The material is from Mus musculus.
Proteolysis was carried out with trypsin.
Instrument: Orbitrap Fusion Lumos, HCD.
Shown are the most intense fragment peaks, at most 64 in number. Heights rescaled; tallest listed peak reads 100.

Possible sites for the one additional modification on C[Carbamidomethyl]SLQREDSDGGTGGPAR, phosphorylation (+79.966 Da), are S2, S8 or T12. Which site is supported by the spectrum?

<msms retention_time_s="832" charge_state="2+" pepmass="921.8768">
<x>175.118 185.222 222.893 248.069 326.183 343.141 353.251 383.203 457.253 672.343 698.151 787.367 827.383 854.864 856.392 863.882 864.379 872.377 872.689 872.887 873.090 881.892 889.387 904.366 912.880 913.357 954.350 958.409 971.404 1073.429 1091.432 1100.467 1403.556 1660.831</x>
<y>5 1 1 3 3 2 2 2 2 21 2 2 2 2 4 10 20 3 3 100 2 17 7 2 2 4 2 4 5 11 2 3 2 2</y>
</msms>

The modified residue is S8: C[Carbamidomethyl]SLQREDS[Phospho]DGGTGGPAR. The fragment evidence, y8 at 672.343 and y9 at 787.367, agrees with S8 but not with T12. Ion evidence (b2 at 248.069, b7 at 889.387 and y10 at 954.350) fits S8, not S2.

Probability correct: 99%
Labelled peaks: 175.12 [y1], 248.07 [b2], 326.18 [y3-NH3], 343.14 [b3-H2O], 383.20 [y4-NH3], 457.25 [y5], 672.34 [y8], 787.37 [y9], 856.39 [y10-H3PO4], 872.89 [precursor-H3PO4 2+], 889.39 [b7], 912.88 [precursor-H2O 2+], 913.36 [precursor-NH3 2+], 954.35 [y10], 958.41 [b8-H3PO4], 971.40 [y11-H3PO4], 1073.43 [b9-H3PO4], 1100.47 [y12-H3PO4]